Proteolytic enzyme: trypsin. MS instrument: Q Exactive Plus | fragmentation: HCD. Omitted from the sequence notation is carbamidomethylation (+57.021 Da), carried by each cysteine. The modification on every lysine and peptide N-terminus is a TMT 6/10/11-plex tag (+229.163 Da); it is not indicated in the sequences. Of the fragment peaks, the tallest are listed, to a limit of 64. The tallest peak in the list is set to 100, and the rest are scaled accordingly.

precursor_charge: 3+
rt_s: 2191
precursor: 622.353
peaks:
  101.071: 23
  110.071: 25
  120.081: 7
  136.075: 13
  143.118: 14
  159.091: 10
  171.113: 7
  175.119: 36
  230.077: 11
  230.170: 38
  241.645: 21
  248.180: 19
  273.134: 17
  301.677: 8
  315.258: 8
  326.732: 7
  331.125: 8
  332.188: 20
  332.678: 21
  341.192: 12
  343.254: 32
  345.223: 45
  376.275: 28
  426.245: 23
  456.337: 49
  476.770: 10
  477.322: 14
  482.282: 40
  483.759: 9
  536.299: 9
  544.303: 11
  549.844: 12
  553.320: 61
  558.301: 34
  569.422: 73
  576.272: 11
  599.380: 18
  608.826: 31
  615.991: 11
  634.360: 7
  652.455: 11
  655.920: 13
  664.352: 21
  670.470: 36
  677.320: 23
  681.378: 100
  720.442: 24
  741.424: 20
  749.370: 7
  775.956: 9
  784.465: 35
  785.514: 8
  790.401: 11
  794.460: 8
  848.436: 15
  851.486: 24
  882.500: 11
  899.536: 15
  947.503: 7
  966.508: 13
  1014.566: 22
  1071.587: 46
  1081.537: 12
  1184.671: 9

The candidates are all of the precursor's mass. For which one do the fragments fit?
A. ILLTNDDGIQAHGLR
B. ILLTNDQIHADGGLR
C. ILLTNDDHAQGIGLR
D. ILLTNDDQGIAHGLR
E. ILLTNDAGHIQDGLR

A. How many b and y ions does each candidate match? 21 for A, 10 for B, 13 for C, 16 for D and 10 for E.

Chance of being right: 0.99
Fragment annotation:
101.07 immonium Q
110.07 immonium H
143.12 int GI-CO
171.11 int GI
175.12 y1
230.08 int ND
230.17 tag ion
241.65 y4 2+
315.26 a1
331.13 int TND
332.68 y6-NH3 2+
341.19 y6 2+
343.25 b1
345.22 y3
426.25 y8 2+
456.34 b2
482.28 y4
483.76 y9 2+
553.32 y5
569.42 b3
652.46 b4-H2O
664.35 y6-NH3
670.47 b4
681.38 y6
794.46 y7
851.49 y8
899.54 b6
966.51 y9
1014.57 b7
1071.59 b8
1081.54 y10
1184.67 b9